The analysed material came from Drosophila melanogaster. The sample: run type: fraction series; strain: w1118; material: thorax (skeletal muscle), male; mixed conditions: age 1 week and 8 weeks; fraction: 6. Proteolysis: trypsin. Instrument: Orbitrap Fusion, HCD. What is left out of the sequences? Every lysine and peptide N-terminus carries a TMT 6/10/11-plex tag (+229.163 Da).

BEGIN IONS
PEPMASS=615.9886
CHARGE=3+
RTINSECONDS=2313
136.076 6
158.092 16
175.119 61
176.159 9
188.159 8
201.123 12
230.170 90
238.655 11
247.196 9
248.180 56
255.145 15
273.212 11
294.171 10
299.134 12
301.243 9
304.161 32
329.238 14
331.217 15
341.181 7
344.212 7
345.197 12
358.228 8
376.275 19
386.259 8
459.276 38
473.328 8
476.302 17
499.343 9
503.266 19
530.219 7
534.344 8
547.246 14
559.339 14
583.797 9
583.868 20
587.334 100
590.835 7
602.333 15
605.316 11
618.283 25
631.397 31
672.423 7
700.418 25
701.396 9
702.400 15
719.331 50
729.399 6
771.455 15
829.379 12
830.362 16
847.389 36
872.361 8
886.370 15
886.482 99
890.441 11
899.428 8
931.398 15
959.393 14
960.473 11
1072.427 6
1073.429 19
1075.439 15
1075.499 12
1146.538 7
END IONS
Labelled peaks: [(158.092, "y1-17"), (175.119, "y1"), (230.170, "tag ion"), (304.161, "y2"), (331.217, "b1"), (459.276, "b2"), (530.219, "y4-17"), (547.246, "y4"), (559.339, "a3"), (587.334, "b3"), (618.283, "y5"), (672.423, "a4"), (700.418, "b4"), (719.331, "y6"), (771.455, "b5"), (829.379, "y7-18"), (830.362, "y7-17"), (847.389, "y7"), (886.482, "b6"), (960.473, "y8"), (1075.499, "y9"), (1146.538, "y10")]
Leading candidate: TQQLADIQTANEER [99%]
Modifications: only the fixed ones
Molecular formula: C73[13C]4H129N22[15N]O29
Calculated mass: 1844.9431 Da
Precursor error: +0.5 ppm
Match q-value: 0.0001
Protein: Protein lava lamp (lva, Q8MSS1)
Measured neutral mass: 1844.944 Da